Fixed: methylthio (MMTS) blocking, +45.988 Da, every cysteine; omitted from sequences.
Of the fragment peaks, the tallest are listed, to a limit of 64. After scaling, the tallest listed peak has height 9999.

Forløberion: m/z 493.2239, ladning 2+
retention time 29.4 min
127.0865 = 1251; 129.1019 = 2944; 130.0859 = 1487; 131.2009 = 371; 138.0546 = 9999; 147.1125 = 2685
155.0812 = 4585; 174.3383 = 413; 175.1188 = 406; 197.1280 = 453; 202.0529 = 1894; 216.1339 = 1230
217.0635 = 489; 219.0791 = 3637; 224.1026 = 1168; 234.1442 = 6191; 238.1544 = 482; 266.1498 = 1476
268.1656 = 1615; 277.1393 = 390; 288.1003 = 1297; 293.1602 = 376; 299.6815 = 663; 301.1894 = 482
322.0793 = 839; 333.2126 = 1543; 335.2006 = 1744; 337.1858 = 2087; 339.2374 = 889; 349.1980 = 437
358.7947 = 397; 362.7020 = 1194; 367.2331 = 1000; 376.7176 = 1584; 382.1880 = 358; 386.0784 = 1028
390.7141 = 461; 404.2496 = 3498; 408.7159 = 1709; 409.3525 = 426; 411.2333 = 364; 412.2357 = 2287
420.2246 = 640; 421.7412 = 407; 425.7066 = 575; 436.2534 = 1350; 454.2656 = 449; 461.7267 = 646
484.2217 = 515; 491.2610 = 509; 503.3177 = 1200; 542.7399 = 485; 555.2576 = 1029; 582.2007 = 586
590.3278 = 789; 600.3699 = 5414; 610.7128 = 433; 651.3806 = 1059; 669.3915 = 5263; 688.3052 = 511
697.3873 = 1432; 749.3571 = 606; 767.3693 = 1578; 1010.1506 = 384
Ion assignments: 147.11 y1, 234.14 y2, 333.21 y3, 404.25 y4, 503.32 y5, 600.37 y6, 767.37 y7, 219.08 b2, 386.08 b3, 582.20 b5, 129.10 y1-H2O, 130.09 y1-NH3, 216.13 y2-H2O, 669.39 y7-H3PO4, 749.36 y7-H2O, 335.20 y7-H3PO4++, 408.72 y8-H3PO4++, 155.08 b2-CH4SO, 288.10 b3-H3PO4, 322.08 b3-CH4SO, 555.26 b6-H3PO4, 688.31 b7-CH4SO, 484.22 parent-H2O++, 197.13 int(PV), 268.17 int(PVA), 367.23 int(PVAV), 454.27 int(PVAVS)
Shortlist:
1. AM(+15.99)S(+79.97)PVAVSK (99%)
Modified residues: oxidation on M2 and phosphorylation on S3
Mass error: -1.9 ppm
Cleavages seen: 7 of 8
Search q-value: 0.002
Neutral mass: 984.433 Da
Order not shown by the fragments: A1-M2

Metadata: Sample: Marchantia polymorpha. Digestion: trypsin. Spectra from Orbitrap Exploris 480, fragmentation method HCD.